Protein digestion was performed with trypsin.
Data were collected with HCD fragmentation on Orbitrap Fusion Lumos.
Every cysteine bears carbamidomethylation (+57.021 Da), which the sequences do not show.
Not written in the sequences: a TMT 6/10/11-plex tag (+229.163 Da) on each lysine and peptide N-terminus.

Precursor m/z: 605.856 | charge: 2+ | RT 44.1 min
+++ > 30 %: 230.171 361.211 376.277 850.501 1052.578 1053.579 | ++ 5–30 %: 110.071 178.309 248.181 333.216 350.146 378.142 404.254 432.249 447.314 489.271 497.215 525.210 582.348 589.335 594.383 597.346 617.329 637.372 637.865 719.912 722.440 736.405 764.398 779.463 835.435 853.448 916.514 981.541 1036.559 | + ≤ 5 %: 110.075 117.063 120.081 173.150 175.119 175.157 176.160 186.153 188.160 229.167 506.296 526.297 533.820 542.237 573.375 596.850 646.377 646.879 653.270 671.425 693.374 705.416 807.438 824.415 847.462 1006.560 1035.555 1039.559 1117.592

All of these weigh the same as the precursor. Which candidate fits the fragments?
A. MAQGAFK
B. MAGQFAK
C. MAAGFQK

Selected: B, MAGQFAK.

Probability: 99%
Interpreted peaks: 376.277: y1 | 447.314: y2 | 594.383: y3 | 722.440: y4 | 779.463: y5 | 850.501: y6 | 361.211: b1 | 432.249: b2 | 489.271: b3 | 617.329: b4 | 764.398: b5 | 835.435: b6 | 705.416: y4-NH3 | 333.216: a1 | 404.254: a2 | 589.335: a4 | 736.405: a5 | 807.438: a6 | 596.850: parent-H2O²⁺ | 597.346: parent-NH3²⁺ | 120.081: immonium F | 230.171: tag ion